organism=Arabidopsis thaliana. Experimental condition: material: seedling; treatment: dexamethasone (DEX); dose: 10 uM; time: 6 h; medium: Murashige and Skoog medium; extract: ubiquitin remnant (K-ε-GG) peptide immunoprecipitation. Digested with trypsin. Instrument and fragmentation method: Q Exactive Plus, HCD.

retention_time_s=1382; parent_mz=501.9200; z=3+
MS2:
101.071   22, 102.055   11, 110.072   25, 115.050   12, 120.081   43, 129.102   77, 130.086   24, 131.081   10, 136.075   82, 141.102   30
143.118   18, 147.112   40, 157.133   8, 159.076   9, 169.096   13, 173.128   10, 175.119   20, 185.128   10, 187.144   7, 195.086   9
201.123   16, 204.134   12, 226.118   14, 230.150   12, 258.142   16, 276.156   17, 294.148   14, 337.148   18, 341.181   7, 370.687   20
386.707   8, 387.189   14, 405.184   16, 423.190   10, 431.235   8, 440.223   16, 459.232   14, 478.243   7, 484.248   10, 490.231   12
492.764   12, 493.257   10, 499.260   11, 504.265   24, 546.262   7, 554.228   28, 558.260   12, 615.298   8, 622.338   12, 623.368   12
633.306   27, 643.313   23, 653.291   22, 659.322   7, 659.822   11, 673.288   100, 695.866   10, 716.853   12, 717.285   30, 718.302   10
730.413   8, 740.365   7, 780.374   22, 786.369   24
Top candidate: APQGQK(+114.04)FEVEEK [99%]
Modifications: a diglycine remnant of ubiquitin on K6
Elemental formula: C65H102N18O23
Mass error: +1.1 ppm
Neutral mass: 1502.738 Da
Order not shown by the fragments: Q3-K6, V9-E10
Fragment assignments:
mz,ion
101.071,Imm-Q
102.055,Imm-E
120.081,Imm-F
129.102,y1-H2O
130.086,y1-NH3
141.102,a2
147.112,y1
169.096,b2
258.142,y2-H2O
276.156,y2
337.148,b4-NH3
387.189,y3-H2O
504.265,y4
615.298,y5-H2O
633.306,y5
659.322,y10-H2O(2+)
659.822,y10-H2O(2+) 13C
716.853,y11(2+)
780.374,y6